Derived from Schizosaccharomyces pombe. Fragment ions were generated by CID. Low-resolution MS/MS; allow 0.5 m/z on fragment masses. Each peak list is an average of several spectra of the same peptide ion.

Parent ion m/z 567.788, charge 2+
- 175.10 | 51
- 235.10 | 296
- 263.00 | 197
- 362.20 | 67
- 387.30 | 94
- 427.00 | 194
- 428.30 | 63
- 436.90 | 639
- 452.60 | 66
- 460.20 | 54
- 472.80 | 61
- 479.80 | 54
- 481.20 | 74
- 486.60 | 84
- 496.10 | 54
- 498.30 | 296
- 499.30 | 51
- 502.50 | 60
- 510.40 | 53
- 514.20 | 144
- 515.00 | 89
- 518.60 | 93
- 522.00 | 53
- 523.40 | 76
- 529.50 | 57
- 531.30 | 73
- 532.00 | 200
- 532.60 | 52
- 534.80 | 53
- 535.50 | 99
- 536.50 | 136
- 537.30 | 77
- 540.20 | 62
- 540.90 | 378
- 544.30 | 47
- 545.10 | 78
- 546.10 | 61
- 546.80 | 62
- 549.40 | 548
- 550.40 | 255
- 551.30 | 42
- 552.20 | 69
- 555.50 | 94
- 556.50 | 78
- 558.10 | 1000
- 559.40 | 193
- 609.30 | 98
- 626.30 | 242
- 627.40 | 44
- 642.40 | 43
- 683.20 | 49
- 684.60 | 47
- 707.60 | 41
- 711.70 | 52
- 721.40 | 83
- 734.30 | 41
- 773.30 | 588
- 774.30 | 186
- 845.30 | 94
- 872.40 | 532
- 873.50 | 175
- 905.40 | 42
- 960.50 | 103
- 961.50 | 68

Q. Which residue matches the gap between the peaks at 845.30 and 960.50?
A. Taking the difference yields 115.20, in agreement with aspartate (D), residue mass 115.03.

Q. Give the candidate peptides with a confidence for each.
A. YVVFQAHDR, 99%

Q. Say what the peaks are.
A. y7++ 436.90; y6 773.30; y7 872.40; a2 235.10; y4 498.30; y5 626.30; b2 263.00; y3 427.00; y6 iso1 774.30; y7 iso1 873.50; b8 960.50; y5-NH3 or a5 609.30; y6++ 387.30; b7 845.30; y8++ 486.60; b8 iso1 961.50; b3 362.20; y4 iso1 499.30; y1 175.10; y5 iso1 627.40

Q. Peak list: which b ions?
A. b2, b3, b7 and b8.

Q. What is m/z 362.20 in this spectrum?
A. Ion b3 is the peak at m/z 362.20: the first 3 residues (YVV), charge 1+.

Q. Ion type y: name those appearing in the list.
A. y1, y3, y4, y5, y6, y7 and y8.

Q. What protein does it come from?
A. Uncharacterized WD repeat-containing protein C3D6.12 (SPBC3D6.12, P87177), residues 284 to 292.